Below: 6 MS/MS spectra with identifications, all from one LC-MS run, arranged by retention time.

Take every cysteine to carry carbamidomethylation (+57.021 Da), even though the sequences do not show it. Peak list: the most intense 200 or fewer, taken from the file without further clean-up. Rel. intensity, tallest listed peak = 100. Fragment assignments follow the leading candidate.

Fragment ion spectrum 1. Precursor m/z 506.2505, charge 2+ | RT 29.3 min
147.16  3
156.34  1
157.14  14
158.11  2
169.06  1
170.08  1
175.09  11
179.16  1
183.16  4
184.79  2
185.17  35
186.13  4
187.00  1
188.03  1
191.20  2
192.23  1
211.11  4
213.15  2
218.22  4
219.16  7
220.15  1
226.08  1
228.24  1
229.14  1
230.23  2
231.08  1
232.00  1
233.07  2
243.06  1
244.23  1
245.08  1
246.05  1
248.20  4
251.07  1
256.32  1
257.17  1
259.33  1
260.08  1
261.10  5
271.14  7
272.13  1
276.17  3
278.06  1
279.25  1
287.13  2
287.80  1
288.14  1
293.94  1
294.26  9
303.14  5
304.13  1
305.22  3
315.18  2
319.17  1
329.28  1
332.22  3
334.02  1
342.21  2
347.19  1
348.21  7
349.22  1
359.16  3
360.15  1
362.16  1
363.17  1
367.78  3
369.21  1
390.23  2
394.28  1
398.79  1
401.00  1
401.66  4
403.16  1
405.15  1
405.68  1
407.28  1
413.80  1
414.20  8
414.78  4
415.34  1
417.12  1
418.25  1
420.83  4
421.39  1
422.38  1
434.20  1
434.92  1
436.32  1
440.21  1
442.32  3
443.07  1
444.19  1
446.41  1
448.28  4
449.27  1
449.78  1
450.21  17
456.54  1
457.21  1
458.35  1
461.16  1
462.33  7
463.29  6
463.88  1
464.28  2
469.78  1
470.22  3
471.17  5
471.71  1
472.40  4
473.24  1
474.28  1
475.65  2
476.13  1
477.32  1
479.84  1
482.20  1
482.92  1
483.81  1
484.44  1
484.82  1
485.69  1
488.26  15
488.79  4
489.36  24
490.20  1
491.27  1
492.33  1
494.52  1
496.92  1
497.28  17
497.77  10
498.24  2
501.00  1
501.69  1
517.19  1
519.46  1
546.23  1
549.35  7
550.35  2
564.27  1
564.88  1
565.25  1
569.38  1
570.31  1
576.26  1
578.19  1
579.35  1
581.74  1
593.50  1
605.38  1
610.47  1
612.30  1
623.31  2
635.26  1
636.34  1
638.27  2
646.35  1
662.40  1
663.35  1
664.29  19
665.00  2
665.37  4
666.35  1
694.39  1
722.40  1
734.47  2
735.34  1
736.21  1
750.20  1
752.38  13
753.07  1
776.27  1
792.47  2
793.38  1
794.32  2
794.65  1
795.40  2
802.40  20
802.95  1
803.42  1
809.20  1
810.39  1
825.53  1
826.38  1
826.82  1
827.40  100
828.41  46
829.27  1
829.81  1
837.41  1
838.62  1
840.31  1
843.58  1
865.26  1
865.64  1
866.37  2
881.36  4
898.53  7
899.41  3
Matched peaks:
147.16: y1
218.22: y2
448.28: y4
549.35: y5
664.29: y6
827.40: y7
414.20: y7^2+
898.53: y8
185.17: b2
348.21: b3
463.29: b4
665.37: b6
794.32: b7
157.14: a2
497.28: precursor-18^2+
449.27: y4 isotope
550.35: y5 isotope
666.35: b6 isotope
828.41: y7 isotope
899.41: y8 isotope
Peptide: LAYDTTEAK (confidence 99%)

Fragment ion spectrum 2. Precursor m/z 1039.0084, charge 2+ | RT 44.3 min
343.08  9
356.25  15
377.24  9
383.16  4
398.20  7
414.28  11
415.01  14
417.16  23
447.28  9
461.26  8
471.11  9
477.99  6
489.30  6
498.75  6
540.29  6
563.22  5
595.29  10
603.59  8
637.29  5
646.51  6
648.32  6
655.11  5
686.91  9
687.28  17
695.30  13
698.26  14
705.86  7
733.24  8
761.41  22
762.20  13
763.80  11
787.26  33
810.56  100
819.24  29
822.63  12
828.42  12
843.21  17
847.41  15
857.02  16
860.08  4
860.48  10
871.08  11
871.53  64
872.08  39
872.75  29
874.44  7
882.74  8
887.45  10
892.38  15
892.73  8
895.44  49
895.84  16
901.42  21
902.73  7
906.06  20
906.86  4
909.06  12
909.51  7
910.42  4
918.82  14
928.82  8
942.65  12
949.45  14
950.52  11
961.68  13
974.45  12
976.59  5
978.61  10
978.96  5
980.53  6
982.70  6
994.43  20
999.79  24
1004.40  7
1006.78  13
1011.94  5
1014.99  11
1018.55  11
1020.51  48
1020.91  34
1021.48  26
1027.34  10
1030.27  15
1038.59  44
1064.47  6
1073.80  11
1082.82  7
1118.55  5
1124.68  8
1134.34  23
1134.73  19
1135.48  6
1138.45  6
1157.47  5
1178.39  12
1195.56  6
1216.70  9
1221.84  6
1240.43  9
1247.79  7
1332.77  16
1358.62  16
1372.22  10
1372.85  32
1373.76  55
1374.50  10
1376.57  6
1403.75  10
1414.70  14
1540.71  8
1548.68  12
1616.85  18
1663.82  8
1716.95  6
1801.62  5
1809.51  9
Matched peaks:
461.26: y5
895.44: y9
1124.68: y11
1195.56: y12
1332.77: y13
1403.75: y14
1663.82: y16
982.70: y20^2+
343.08: b4
414.28: b5
1616.85: b16
1716.95: y17-18
646.51: a7
1030.27: precursor-18^2+
Peptide: (ac)-ATAGAPYAHATQPHTVAASGR (confidence 90%)

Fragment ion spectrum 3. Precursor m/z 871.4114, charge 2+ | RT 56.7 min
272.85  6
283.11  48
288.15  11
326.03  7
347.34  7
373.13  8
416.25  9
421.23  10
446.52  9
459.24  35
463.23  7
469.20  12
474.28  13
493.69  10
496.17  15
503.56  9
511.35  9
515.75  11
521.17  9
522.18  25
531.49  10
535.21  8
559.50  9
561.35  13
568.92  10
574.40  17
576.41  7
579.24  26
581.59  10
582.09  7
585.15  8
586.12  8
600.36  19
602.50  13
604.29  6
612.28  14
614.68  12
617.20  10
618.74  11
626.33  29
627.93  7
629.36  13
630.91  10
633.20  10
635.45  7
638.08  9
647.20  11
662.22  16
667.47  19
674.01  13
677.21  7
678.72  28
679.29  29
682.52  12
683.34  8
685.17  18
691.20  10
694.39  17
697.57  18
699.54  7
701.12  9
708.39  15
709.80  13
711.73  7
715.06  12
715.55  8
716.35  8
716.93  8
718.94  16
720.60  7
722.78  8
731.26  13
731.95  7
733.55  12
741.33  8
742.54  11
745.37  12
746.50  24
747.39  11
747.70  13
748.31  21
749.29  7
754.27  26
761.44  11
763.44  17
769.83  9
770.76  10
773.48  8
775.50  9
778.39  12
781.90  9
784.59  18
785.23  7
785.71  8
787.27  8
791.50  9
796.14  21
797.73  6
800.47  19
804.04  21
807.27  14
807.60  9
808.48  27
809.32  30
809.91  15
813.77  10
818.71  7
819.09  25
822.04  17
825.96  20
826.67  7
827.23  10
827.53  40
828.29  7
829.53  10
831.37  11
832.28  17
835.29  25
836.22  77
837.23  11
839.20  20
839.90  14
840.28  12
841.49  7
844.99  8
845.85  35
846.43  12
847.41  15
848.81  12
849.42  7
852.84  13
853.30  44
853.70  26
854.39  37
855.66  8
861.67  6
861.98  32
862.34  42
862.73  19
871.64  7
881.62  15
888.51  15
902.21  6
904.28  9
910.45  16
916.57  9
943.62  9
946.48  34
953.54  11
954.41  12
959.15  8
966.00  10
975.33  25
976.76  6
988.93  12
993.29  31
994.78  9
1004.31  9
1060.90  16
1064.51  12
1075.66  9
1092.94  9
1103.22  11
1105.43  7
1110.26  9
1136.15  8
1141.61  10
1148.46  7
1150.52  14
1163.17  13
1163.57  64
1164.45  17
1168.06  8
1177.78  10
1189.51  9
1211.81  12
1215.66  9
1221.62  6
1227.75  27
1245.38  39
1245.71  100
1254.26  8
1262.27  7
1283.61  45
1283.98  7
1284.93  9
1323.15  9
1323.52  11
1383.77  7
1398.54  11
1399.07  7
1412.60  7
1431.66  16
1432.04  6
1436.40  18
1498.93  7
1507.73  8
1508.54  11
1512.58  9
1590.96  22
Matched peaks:
459.24: y4
574.40: y5
748.31: y7
847.41: y8
946.48: y9
1148.46: y11
1245.71: y12
1431.66: y14
796.14: b7
1283.61: b12
1150.52: b11-18
283.11: a2
469.20: a4
862.34: precursor-18^2+
749.29: y7 isotope
Peptide: YFGEPSDVVSSDPSKK (confidence 90%)

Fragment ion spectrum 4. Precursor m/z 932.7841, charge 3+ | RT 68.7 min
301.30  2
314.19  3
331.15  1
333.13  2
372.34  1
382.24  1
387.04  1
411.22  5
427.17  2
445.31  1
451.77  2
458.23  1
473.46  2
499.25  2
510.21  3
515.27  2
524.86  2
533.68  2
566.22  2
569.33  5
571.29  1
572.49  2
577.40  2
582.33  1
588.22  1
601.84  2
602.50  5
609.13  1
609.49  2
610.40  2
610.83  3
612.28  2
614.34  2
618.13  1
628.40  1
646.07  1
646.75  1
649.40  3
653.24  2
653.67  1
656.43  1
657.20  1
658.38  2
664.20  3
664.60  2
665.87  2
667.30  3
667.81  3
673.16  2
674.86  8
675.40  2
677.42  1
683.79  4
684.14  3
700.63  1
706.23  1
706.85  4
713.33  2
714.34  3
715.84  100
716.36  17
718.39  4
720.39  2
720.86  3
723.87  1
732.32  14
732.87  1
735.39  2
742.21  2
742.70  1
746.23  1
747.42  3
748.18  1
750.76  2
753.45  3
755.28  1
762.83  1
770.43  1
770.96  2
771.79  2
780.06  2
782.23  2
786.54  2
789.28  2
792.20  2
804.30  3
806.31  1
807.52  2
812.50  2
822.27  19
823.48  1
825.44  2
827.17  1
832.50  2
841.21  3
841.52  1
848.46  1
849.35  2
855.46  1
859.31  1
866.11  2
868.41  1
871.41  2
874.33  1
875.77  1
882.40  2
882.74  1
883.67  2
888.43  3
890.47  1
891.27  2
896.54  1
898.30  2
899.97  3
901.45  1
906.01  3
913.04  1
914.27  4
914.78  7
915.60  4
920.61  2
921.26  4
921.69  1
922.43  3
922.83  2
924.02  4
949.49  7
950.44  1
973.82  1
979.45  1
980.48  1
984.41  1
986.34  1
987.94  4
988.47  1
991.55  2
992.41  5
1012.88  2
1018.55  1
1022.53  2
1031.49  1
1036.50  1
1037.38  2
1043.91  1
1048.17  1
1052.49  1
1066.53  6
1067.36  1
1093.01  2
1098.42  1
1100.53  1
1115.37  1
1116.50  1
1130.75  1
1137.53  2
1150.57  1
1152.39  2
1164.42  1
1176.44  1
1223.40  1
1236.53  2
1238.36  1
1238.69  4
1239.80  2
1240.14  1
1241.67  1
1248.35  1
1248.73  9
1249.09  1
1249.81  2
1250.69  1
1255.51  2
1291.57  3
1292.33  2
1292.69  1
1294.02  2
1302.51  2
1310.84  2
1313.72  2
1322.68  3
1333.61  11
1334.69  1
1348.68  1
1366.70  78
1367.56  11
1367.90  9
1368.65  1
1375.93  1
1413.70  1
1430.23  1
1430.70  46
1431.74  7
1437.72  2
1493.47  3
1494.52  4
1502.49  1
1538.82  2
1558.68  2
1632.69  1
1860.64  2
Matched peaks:
664.20: y6
822.27: y8
992.41: y10
1236.53: y12
1333.61: y13
667.30: y13^2+
1430.70: y14
715.84: y14^2+
1248.73: y24^2+
753.45: b8
949.49: b10
1137.53: b12
1238.69: b13
1366.70: b14
683.79: b14^2+
732.32: b15^2+
987.94: b20^2+
804.30: y8-18
706.85: y14-18^2+
674.86: b14-18^2+
950.44: b10 isotope
1239.80: b13 isotope
1334.69: y13 isotope
1367.56: b14 isotope
1431.74: y14 isotope
Peptide: DGGAPAQRPVSTTQPPPFAVSASEDGTR (confidence 99%)

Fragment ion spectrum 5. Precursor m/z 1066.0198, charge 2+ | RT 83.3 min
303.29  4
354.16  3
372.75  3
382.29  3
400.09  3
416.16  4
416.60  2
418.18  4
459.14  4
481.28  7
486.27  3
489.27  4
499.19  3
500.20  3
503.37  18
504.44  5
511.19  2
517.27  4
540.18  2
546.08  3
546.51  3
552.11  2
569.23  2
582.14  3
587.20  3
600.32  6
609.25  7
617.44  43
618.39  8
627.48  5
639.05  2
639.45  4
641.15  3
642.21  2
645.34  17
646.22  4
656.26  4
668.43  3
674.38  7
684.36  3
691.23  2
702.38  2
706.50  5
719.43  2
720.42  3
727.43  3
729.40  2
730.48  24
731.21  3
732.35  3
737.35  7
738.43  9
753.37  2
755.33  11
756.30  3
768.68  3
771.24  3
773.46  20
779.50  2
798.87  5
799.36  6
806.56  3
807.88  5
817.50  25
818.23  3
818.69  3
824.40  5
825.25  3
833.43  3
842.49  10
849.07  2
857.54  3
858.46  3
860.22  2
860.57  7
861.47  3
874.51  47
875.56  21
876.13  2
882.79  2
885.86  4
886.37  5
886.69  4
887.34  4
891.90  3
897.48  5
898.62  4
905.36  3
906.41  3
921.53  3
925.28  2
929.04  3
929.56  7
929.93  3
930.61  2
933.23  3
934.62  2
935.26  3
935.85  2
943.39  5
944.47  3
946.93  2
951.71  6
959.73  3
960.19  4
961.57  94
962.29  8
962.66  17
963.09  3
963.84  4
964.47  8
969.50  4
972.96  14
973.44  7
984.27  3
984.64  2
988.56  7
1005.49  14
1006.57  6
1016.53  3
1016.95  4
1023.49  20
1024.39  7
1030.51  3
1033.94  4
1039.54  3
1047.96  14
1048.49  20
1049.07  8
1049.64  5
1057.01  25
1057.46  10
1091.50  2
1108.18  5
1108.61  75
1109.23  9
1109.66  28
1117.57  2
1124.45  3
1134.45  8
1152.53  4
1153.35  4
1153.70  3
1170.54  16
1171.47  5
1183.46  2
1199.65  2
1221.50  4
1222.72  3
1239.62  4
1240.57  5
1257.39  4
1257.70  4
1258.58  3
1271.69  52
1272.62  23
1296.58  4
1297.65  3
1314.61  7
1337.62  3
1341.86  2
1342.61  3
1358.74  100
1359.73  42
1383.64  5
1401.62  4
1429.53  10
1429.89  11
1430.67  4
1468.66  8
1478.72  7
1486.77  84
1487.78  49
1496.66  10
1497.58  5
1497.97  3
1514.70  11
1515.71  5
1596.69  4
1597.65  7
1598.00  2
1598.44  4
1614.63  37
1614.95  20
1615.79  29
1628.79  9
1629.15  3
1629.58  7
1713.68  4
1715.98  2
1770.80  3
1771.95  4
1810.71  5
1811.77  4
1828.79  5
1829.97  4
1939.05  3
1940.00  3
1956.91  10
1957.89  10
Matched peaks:
303.29: y2
503.37: y4
617.44: y5
730.48: y6
817.50: y7
874.51: y8
961.57: y9
1108.61: y10
1271.69: y11
1358.74: y12
1429.89: y13
1486.77: y14
1614.95: y15
972.96: y19^2+
418.18: b5
517.27: b6
645.34: b7
702.38: b8
773.46: b9
1023.49: b11
1170.54: b12
1257.70: b13
1314.61: b14
1401.62: b15
1514.70: b16
1628.79: b17
1956.91: b20
486.27: y4-17
600.32: y5-17
684.36: b8-18
755.33: b9-18
842.49: b10-18
1005.49: b11-18
1152.53: b12-18
1239.62: b13-18
1240.57: b13-17
1296.58: b14-18
1383.64: b15-18
1496.66: b16-18
1939.05: b20-18
489.27: a6
674.38: a8
1057.01: precursor-18^2+
504.44: y4 isotope
618.39: y5 isotope
646.22: b7 isotope
875.56: y8 isotope
1024.39: b11 isotope
1171.47: b12 isotope
1258.58: b13 isotope
1272.62: y11 isotope
1359.73: y12 isotope
1487.78: y14 isotope
1497.58: b16-18 isotope
1515.71: b16 isotope
1957.89: b20 isotope
Peptide: VSSSGVQGASYFSGSINSIQR (confidence 99%)

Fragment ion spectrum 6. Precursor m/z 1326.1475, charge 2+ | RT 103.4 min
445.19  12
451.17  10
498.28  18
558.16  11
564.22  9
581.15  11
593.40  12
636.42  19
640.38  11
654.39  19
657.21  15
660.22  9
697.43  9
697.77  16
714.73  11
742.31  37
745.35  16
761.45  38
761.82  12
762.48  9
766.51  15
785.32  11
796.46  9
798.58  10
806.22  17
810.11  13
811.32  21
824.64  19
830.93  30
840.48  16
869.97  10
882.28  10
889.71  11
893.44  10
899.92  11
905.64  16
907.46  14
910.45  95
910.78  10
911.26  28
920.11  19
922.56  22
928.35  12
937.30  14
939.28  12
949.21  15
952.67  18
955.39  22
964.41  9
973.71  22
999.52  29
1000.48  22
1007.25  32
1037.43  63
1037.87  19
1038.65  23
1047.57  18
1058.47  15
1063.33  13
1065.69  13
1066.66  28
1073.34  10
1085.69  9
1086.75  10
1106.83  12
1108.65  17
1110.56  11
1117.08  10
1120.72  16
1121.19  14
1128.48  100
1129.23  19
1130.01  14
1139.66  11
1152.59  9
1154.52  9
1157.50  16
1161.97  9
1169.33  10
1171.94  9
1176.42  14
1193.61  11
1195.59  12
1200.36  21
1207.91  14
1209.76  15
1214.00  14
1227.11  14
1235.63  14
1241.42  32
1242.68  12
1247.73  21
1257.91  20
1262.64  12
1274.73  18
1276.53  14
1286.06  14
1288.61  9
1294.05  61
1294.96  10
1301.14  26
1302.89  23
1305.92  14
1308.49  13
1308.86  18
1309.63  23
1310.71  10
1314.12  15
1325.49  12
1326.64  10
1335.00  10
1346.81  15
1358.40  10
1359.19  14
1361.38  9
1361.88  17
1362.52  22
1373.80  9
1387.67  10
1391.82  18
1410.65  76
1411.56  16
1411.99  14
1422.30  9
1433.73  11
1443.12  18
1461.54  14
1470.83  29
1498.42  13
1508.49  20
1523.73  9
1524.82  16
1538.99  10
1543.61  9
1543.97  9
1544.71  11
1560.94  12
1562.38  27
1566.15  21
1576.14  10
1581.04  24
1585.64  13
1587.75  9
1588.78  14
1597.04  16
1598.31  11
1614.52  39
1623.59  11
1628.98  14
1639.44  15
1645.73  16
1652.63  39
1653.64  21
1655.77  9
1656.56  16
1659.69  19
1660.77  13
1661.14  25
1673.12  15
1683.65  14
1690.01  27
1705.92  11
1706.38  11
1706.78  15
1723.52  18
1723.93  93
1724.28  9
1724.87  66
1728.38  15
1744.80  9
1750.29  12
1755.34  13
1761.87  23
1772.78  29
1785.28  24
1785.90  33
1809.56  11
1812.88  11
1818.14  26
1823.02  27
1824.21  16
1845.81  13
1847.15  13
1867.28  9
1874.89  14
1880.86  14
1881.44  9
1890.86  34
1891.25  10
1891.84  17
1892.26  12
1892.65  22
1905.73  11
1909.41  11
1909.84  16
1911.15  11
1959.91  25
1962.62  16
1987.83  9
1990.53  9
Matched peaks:
593.40: y5
761.45: y7
1037.43: y9
1108.65: y10
1195.59: y11
1309.63: y12
1410.65: y13
1523.73: y14
1652.63: y15
1723.93: y16
1823.02: y17
1909.84: y18
742.31: b6
928.35: b8
999.52: b9
1128.48: b10
1241.42: b11
1543.61: b14
1614.52: b15
1761.87: b16
1890.86: b17
1987.83: b18
811.32: b7-18
910.45: b8-18
1110.56: b10-18
1744.80: b16-17
1000.48: b9 isotope
1310.71: y12 isotope
1411.56: y13 isotope
1653.64: y15 isotope
1824.21: y17 isotope
Peptide: AYHEQLSVAEITNSAFEPASM(ox)LVK (confidence 90%)

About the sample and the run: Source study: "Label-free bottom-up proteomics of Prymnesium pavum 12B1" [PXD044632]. Sampled organism(s): Prymnesium parvum. Lyophilized cells lysed in urea/SDS buffer, sonicated, reduced (DTT), alkylated (IAA), trypsin digested; nanoLC C18 (150 mm) 183-min gradient, Orbitrap Fusion positive mode, data-dependent HCD with ion-trap MS2. Sample details: strain: 12B1; material: lyophilized cell pellet; extract: tryptic peptides (urea/SDS lysate). Protease for the digest: trypsin. Instrument = Orbitrap Fusion; fragmentation = CID. The fragment scans are low resolution (about ±0.5 m/z).